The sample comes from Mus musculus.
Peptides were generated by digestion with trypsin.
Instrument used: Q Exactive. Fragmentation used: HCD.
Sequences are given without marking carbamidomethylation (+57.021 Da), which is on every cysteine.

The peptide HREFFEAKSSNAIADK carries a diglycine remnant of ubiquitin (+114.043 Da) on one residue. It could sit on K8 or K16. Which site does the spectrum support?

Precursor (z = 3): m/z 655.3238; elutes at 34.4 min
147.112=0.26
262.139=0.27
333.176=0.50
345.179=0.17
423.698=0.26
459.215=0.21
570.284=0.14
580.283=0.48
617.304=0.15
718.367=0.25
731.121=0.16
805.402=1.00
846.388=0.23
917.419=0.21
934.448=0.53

Position of the modification: K8. Written out: HREFFEAK(gg)SSNAIADK. Fits K8, not K16: y3 at 333.176, b8++ at 580.283 and y8 at 805.402.

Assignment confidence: confident, 99%
Ions assigned: y1 (147.112); y2 (262.139); y3 (333.176); b6++ (423.698); b7++ (459.215); b8++ (580.283); y7 (718.367); y8 (805.402); b6 (846.388); b7 (917.419)